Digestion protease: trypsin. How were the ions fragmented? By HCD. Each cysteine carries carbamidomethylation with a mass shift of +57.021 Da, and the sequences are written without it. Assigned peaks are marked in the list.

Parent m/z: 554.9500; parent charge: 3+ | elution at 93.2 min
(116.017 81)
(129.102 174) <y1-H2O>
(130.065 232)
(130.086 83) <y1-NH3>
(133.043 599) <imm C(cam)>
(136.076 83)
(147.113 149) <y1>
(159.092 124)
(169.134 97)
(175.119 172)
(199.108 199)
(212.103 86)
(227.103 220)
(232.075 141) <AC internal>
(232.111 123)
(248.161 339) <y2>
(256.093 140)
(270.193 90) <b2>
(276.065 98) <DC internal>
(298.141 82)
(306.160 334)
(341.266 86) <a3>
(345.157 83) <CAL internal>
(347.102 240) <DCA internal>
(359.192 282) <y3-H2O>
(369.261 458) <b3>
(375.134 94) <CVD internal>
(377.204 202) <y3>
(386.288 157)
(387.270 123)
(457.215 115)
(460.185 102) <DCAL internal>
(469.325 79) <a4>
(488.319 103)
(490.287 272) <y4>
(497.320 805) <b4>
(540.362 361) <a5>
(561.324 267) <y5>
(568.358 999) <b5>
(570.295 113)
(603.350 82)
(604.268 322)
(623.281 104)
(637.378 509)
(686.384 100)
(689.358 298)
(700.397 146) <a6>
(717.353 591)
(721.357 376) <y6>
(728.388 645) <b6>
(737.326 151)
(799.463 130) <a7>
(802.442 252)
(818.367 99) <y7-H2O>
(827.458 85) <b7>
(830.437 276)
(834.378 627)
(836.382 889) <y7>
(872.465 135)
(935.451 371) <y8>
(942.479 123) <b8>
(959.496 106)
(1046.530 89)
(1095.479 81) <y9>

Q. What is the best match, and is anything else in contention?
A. RIVQACVDCALETK, probability 99%

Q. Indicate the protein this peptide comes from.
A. Sex comb on midleg-like protein 2 (SCML2, Q9UQR0), residues 394 to 407.

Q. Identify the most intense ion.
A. Identity of m/z 568.358: b5 - the first 5 residues (RIVQA), charge 1+.

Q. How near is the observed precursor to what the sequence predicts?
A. From the calculated m/z, 554.9482, an error of +3.2 ppm follows.